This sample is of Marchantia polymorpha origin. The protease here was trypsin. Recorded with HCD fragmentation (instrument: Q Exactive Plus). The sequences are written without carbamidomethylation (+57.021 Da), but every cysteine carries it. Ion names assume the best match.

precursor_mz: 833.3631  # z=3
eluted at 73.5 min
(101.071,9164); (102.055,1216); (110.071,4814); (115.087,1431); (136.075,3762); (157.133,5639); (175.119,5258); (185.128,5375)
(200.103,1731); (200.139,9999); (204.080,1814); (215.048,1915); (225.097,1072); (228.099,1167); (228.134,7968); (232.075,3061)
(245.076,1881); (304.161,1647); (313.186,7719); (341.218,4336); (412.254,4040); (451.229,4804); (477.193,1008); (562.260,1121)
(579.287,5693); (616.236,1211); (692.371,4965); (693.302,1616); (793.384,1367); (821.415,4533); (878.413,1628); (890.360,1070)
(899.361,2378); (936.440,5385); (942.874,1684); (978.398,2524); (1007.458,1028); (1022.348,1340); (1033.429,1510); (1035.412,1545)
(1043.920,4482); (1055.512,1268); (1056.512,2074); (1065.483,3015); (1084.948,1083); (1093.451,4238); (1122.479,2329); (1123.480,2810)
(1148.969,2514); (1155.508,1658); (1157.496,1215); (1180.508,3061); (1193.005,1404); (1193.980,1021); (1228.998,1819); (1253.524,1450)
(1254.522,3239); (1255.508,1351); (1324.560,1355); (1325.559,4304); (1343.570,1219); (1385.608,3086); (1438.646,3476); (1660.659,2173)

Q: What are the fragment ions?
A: y(1) +R (175.119), y(2) +E (304.161), y(3) +F (451.229), y(4) +Q (579.287), y(5) +L (692.371), y(6) +E (821.415), y(7) +D (936.440), y(8) +E (1065.483), y(9) +D (1180.508), y(10) +Y (1343.570), y(13) +SDD (1660.659), y(14)++ +H (899.361), y(15)++ +S (942.874), y(16)++ +A (978.398), y(17)++ +M (1043.920), y(18)++ +V (1093.451), y(20)++ +AQ (1193.005), b(2) +LA (185.128), b(3) +Q (313.186), b(4) +V (412.254), b(11) (1155.508), y(4)-NH3 (562.260), y(10)-H2O (1325.559), y(14)-H2O++ (890.360), y(17)-NH3++ (1035.412), y(19)-NH3++ (1148.969), a(2) (157.133), internal AQ (200.103), internal QV-CO (200.139), internal SH (225.097), internal QV (228.134), internal DE (245.076), immonium Q (101.071), immonium E (102.055), immonium H (110.071), immonium Y (136.075)

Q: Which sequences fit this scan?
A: LAQVMASHSDDYDEDELQFER
Est. probability: 0.99